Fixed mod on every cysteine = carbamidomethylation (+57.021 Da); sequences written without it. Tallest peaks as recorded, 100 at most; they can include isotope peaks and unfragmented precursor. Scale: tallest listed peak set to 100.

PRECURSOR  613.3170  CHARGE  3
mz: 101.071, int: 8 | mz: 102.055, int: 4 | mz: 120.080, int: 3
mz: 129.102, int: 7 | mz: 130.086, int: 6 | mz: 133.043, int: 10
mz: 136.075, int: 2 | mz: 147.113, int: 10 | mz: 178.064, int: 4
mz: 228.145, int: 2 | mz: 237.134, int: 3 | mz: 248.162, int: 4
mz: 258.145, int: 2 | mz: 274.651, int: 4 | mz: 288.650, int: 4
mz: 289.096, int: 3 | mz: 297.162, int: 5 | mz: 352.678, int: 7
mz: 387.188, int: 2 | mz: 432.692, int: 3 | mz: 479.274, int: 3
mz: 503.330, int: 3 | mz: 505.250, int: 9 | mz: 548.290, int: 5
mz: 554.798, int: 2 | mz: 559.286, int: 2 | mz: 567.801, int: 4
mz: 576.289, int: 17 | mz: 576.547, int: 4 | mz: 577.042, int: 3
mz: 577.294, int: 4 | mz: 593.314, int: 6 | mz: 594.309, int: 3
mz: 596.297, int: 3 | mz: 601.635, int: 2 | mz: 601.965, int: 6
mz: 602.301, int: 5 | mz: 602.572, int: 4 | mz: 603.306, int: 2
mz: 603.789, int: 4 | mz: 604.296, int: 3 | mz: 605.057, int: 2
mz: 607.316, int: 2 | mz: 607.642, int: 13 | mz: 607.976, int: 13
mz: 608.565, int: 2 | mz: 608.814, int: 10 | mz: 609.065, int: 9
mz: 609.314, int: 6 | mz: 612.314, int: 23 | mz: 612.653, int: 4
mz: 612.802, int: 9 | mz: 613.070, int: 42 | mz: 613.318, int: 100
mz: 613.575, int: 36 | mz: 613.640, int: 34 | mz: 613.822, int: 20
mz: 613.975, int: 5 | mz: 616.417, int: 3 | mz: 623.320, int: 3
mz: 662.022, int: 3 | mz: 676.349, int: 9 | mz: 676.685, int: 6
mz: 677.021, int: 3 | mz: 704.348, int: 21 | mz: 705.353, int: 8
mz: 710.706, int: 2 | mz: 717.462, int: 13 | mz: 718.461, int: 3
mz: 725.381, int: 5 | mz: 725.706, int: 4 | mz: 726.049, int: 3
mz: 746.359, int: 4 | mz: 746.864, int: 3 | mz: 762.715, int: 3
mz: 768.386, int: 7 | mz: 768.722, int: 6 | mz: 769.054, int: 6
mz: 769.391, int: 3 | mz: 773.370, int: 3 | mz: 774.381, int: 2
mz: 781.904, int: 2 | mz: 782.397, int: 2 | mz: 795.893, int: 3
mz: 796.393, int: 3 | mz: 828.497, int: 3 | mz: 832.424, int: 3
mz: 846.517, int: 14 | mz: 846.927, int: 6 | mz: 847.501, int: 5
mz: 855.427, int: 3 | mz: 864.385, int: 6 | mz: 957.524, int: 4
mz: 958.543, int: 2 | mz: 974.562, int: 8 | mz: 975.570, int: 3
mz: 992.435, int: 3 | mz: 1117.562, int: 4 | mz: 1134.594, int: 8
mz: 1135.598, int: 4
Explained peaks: 101.071 [Imm-Q]; 102.055 [Imm-E]; 129.102 [y1-H2O]; 130.086 [y1-NH3]; 133.043 [Imm-C(cam)]; 136.075 [Imm-Y]; 147.113 [y1]; 228.145 [b2]; 248.162 [y2]; 288.650 [b5++]; 289.096 [int QC]; 352.678 [b6++]; 432.692 [b7++]; 479.274 [y8-NH3++]; 503.330 [y4]; 505.250 [b4]; 548.290 [a5]; 559.286 [y9-NH3++]; 567.801 [y9++]; 576.289 [b5]; 577.294 [b5 iso1]; 607.316 [p-H2O+++]; 607.642 [p-NH3+++]; 607.976 [p-NH3+++ iso1]; 613.318 [p+++]; 616.417 [y5]; 623.320 [y10-NH3++]; 676.349 [a6]; 704.348 [b6]; 705.353 [b6 iso1]; 717.462 [y6]; 718.461 [y6 iso1]; 746.359 [b12++]; 746.864 [b12++ iso1]; 795.893 [b13++]; 796.393 [b13++ iso1]; 828.497 [y7-H2O]; 864.385 [b7]; 974.562 [y8]; 975.570 [y8 iso1]; 992.435 [b8]; 1117.562 [y9-NH3]; 1134.594 [y9]; 1135.598 [y9 iso1]
Candidates, best first:
#1 ARYNAQCQETIRVTK 99%
Calculated monoisotopic mass: 1836.9265 Da; Bonds covered: 12 of 14; Protein: Midkine (MDK, P21741); Residues: 110-124; Measured neutral mass: 1836.929 Da

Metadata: The biological source of the sample is Homo sapiens. Proteolytic enzyme: trypsin. Fragmentation by HCD.